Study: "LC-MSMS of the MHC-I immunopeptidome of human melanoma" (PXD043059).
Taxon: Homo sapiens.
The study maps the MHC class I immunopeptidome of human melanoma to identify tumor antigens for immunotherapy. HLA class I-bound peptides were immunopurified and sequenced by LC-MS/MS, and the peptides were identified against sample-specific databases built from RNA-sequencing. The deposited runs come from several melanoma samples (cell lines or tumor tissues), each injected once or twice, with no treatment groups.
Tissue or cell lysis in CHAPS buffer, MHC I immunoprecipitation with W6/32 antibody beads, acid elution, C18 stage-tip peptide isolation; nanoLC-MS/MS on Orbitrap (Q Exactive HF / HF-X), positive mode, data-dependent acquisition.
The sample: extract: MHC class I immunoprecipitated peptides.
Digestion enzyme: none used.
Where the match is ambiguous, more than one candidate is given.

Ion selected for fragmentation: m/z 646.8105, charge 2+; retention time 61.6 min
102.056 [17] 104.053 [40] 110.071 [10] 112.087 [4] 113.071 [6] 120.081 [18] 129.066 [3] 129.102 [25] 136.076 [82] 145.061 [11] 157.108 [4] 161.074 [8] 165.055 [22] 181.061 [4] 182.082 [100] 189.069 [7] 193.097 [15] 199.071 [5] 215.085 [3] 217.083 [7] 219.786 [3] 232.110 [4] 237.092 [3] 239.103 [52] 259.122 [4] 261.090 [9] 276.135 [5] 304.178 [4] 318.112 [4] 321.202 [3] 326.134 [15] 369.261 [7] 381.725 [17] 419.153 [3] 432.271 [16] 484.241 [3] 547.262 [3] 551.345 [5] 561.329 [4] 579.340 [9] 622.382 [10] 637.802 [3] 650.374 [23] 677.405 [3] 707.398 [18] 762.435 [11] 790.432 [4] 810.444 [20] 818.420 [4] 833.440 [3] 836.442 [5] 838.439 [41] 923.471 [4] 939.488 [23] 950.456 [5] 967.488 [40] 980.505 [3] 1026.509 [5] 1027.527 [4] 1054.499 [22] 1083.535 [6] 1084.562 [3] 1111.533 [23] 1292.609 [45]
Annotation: 182.082 = y1 | 239.103 = y2 | 326.134 = y3 | 304.178 = b2 | 432.271 = b3 | 579.340 = b4 | 650.374 = b5 | 707.398 = b6 | 838.439 = b7 | 967.488 = b8 | 484.241 = b8^2 | 1111.533 = b10 | 561.329 = b4-18 | 950.456 = b8-17 | 547.262 = b10-18^2 | 551.345 = a4 | 622.382 = a5 | 810.444 = a7 | 939.488 = a8 | 1083.535 = a10 | 637.802 = precursor-18^2 | 1292.609 = precursor | 129.066 = AG internal | 145.061 = SG internal | 161.074 = GM-28 internal | 189.069 = GM internal | 199.071 = ES-18 internal | 217.083 = ES internal | 261.090 = ME internal | 276.135 = FAG internal | 318.112 = GME internal | 102.056 = E immonium | 104.053 = M immonium | 112.087 = R-17 immonium | 120.081 = F immonium | 136.076 = Y immonium
Possible identities:
1. RFKFAGMESGY, very strong, 99%
Formula: C59H85N15O16S; Monoisotopic mass: 1291.6019 Da; Mass error: +3.5 ppm; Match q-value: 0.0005